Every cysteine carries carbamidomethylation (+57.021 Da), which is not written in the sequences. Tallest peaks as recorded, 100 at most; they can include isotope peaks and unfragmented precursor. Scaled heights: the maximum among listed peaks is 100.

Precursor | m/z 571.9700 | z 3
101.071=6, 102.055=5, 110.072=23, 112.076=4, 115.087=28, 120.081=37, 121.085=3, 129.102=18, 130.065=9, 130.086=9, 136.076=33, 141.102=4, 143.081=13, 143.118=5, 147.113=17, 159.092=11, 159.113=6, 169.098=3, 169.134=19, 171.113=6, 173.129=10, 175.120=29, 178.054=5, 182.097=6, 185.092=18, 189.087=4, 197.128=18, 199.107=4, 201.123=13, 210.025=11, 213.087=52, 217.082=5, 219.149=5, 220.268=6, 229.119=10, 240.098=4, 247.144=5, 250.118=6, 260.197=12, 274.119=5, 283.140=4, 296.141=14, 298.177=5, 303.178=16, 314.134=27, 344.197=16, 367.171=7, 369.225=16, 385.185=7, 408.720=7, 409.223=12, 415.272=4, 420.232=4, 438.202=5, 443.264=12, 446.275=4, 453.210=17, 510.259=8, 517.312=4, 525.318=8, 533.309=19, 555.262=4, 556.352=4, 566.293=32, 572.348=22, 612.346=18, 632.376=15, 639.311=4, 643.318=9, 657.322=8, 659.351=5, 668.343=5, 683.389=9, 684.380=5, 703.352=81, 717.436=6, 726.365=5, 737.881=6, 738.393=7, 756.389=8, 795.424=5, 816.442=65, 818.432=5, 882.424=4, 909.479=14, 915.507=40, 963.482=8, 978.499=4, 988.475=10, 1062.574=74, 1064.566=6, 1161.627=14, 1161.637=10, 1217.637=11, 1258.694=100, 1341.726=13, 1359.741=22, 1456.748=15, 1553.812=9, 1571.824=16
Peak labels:
| m/z | ion |
|---|---|
| 1258.694 | y10 |
| 703.352 | y5 |
| 1062.574 | y8 |
| 816.442 | y6 |
| 213.087 | int(PD) |
| 915.507 | y7 |
| 120.081 | F immonium |
| 136.076 | Y immonium |
| 566.293 | y4 |
| 175.120 | y1 |
| 115.087 | a2 |
| 314.134 | int(PDT) |
| 110.072 | H immonium |
| 1359.741 | y11 |
| 169.134 | int(PV-28) |
| 185.092 | int(PD-28) |
| 197.128 | int(PV) |
| 453.210 | y3 |
| 1571.824 | y13 |
| 344.197 | int(PVF) |
| 1456.748 | y12-18 |
| 143.081 | b2 |
| 1341.726 | y11-18 |
| 443.264 | int(PVFV) |
| 1161.637 | y9 |
| 1553.812 | y13-18 |
| 510.259 | int(PDTPV) |
| 657.322 | int(PDTPVF) |
| 408.720 | y6^2 |
| 171.113 | int(TP-28) |
| 737.881 | y12^2 |
| 219.149 | int(VF-28) |
| 217.082 | int(DT) |
| 298.177 | int(TPV) |
| 247.144 | int(VF) |
| 438.202 | b5-18 |
| 141.102 | int(AP-28) |
| 199.107 | int(TP) |
| 556.352 | int(PVFVL) |
| 189.087 | int(DT-28) |
| 169.098 | int(AP) |
| 121.085 | F immonium M+1 |
Candidates:
* AAPDTPVFVLHLYDR, 99%
Modifications: none; Chemical formula: C80H120N20O22; Calculated mass: 1712.8886 Da; Intensity explained: 65%; Stretches of unproven order: Y13-D14

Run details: The digest was prepared with trypsin. The software merged each recognised isotope cluster into one peak at charge 1.